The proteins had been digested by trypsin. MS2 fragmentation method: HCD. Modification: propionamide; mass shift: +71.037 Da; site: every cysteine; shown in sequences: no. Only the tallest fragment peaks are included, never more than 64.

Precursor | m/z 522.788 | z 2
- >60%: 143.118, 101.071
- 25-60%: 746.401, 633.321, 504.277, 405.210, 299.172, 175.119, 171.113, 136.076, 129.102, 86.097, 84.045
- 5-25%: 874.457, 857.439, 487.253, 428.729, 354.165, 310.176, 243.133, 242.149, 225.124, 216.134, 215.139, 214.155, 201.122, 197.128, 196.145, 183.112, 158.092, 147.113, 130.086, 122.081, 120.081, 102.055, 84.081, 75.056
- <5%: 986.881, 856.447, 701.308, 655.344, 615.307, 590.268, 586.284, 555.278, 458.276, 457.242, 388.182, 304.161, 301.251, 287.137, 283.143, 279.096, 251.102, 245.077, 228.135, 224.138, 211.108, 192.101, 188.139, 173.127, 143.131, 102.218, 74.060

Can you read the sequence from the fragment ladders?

Precursor: m/z 522.788; charge: 2+; neutral mass: 1043.561 Da.

y ladder (C-terminus first), start = water + proton (19.018):
y1 175.119: +156.101 = R
y2 304.161: +129.042 = E
y3 405.210: +101.049 = T
y4 504.277: +99.067 = V
y5 633.321: +129.044 = E
y6 746.401: +113.080 = L/I
y7 874.457: +128.056 = Q
Gap from the last y ion to MH+: 170.11 = a gap that could be A + V, or G + L/I

For the b series, read from the N-terminus and start from a proton (1.007):
b2 171.113: +170.106 = a gap that could be A + V, or G + L/I
b3 299.172: +128.059 = Q

From these steps alone: [170.106]QLEVTER. L = Leu or Ile.

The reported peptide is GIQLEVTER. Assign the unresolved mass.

170.106: GI, 170.106 by calculation
Total: 1043.561 Da calculated, 1043.561 Da from the precursor.

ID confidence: confident, 99%
Peak labels: imm T at 74.06, imm E-H2O at 84.05, imm L/I at 86.10, imm Q at 101.07, imm E at 102.06, a2 at 143.12, y1-NH3 at 158.09, b2 at 171.11, internal-VT-CO at 173.13, y1 at 175.12, internal-VT-H2O at 183.11, internal-VT at 201.12, internal-IQ-CO at 214.16, internal-LE-CO at 215.14, internal-LE-H2O at 225.12, internal-IQ at 242.15, internal-LE at 243.13, y2-NH3 at 287.14, b3 at 299.17, y2 at 304.16, y3-NH3 at 388.18, y3 at 405.21, y7-H2O^2 at 428.73, y4-NH3 at 487.25, y4 at 504.28, y5-H2O at 615.31, y5 at 633.32, y6 at 746.40, y7-H2O at 856.45, y7-NH3 at 857.44, y7 at 874.46